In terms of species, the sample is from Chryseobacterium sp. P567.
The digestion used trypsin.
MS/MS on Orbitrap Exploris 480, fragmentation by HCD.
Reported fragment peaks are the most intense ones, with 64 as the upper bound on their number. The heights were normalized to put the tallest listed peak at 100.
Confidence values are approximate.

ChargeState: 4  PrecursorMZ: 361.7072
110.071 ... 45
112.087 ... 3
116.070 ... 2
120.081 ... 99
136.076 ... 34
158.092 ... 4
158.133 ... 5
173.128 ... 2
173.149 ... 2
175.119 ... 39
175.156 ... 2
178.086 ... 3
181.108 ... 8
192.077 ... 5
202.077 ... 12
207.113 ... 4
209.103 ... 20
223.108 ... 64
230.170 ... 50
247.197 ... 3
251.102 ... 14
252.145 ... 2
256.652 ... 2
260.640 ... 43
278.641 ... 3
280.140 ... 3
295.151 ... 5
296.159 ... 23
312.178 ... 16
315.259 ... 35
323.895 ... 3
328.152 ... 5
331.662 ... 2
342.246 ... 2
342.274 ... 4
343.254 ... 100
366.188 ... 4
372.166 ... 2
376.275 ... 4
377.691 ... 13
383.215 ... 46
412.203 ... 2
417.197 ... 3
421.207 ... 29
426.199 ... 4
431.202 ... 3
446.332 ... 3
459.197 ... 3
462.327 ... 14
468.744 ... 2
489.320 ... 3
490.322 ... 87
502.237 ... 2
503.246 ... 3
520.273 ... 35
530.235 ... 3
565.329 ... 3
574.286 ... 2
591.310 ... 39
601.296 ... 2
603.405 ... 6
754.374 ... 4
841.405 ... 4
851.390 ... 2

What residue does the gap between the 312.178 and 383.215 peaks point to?
gap=71.037; residue=alanine (A); residue mass=71.037

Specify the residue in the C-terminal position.
Arginine, symbol R.

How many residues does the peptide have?
It contains 10 residues.

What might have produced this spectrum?
(+229.16)-IFLSYAHAHR (0.99)

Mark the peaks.
110.07: imm. H
112.09: imm. R-NH3
120.08: imm. F
136.08: imm. Y
158.09: y1-NH3
175.12: y1
181.11: int(AH-CO)
209.10: int(AH)
223.11: int(SY-CO)
230.17: tag ion
251.10: int(SY)
260.64: y4++
280.14: int(AHA)
295.15: y2-NH3
296.16: y5++
312.18: y2
315.26: a1
343.25: b1
366.19: y3-NH3
372.17: int(YAH)
377.69: y6++
383.22: y3
412.20: y7-H2O++
417.20: int(AHAH)
421.21: y7++
459.20: int(SYAH)
462.33: a2
468.74: y8-H2O++
490.32: b2
503.25: y4-NH3
520.27: y4
574.29: y5-NH3
591.31: y5
603.41: b3
754.37: y6
841.41: y7

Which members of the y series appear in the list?
y1, y2, y3, y4, y5, y6 and y7.

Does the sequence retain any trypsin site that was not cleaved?
None present.